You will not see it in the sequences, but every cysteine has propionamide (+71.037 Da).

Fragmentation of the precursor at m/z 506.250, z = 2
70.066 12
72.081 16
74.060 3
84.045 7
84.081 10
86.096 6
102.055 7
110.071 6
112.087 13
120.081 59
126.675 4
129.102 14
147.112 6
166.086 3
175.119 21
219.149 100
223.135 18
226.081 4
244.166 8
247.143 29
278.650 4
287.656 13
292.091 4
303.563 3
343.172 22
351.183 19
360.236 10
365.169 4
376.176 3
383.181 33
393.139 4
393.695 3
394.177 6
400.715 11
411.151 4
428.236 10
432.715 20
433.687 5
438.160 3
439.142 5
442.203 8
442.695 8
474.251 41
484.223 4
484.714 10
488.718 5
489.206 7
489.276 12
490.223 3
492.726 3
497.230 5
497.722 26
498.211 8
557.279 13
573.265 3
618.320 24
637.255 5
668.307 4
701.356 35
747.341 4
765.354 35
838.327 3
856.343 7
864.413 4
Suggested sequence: FVM[Oxidation]EEGRK
ID confidence: secure
Modified residues: oxidation on M3
Bonds covered: 6 of 7
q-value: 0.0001
Precursor neutral mass: 1010.485 Da
Identified fragments:
70.066 12 unassigned
72.081 16 V immonium
74.060 3 unassigned
84.045 7 E-H2O immonium
84.081 10 K-NH3 immonium
86.096 6 unassigned
102.055 7 E immonium
110.071 6 unassigned
112.087 13 R-NH3 immonium
120.081 59 F immonium
126.675 4 unassigned
129.102 14 y_1-H2O
147.112 6 y_1
166.086 3 unassigned
175.119 21 unassigned
219.149 100 a_2
223.135 18 unassigned
226.081 4 unassigned
244.166 8 unassigned
247.143 29 b_2
278.650 4 unassigned
287.656 13 unassigned
292.091 4 unassigned
303.563 3 unassigned
343.172 22 int EGR
351.183 19 y_6-CH4SO++
360.236 10 y_3
365.169 4 unassigned
376.176 3 unassigned
383.181 33 y_6++
393.139 4 unassigned
393.695 3 unassigned
394.177 6 b_3
400.715 11 y_7-CH4SO++
411.151 4 unassigned
428.236 10 unassigned
432.715 20 y_7++
433.687 5 unassigned
438.160 3 unassigned
439.142 5 unassigned
442.203 8 unassigned
442.695 8 unassigned
474.251 41 p-CH4SO++
484.223 4 unassigned
484.714 10 unassigned
488.718 5 unassigned
489.206 7 unassigned
489.276 12 y_4
490.223 3 unassigned
492.726 3 unassigned
497.230 5 unassigned
497.722 26 unassigned
498.211 8 unassigned
557.279 13 unassigned
573.265 3 unassigned
618.320 24 y_5
637.255 5 unassigned
668.307 4 unassigned
701.356 35 y_6-CH4SO
747.341 4 y_6-H2O
765.354 35 y_6
838.327 3 unassigned
856.343 7 unassigned
864.413 4 y_7

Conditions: The biological material was derived from Bos taurus. Sample conditions: strain: German Holstein; material: kidney cortex and medulla; medium: total mixed ration, 15% crude protein. The digesting enzyme was trypsin. Spectrometer: Q Exactive HF.